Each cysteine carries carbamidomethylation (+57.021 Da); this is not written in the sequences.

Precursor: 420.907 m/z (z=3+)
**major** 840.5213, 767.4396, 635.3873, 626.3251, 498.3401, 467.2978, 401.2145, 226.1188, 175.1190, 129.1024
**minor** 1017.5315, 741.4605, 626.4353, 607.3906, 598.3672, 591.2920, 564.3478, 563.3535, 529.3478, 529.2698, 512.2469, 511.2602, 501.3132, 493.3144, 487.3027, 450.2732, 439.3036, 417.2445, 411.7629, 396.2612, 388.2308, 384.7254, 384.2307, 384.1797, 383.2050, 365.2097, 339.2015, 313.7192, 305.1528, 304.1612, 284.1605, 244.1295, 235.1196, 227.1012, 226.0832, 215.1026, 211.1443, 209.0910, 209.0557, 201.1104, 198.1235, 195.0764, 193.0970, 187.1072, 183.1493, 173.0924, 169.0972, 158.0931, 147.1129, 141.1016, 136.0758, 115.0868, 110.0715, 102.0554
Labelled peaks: 175.1190 y1, 304.1612 y2, 401.2145 y3, 201.1104 y3++, 529.2698 y4, 626.3251 y5, 396.2612 b4, 467.2978 b5, 564.3478 b6, 635.3873 b7, 158.0931 y1-NH3, 383.2050 y3-H2O, 511.2602 y4-H2O, 512.2469 y4-NH3, 305.1528 y5-NH3++, 169.0972 b2-NH3, 450.2732 b5-NH3, 439.3036 a5, 607.3906 a7, 183.1493 int PL-CO, 198.1235 int PQ-CO, 209.0910 int PE-H2O, 211.1443 int PL, 226.1188 int PQ, 227.1012 int PE, 339.2015 int GPLA, 102.0554 immonium E
Ranked matches:
1) KGPLAPAPQPER (near certain, 99%)
PTMs: none
Monoisotopic mass: 1259.6986 Da
Bonds covered: 8 of 11
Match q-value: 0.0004
Observed mass: 1259.699 Da
Stretches of unproven order: K1-L4

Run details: The sample derives from Verticillium dahliae JR2. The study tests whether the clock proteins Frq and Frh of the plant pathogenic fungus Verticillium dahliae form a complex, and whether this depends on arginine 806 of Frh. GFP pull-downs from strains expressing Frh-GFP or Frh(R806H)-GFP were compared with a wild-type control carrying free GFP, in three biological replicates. The sample: strain: JR2; material: mycelium; medium: simulated xylem medium; time: 2 days; extract: GFP pull-down eluate. The peptides come from proteins digested with trypsin. The spectra were recorded on Q Exactive HF. The software merged each recognised isotope cluster into one peak at charge 1.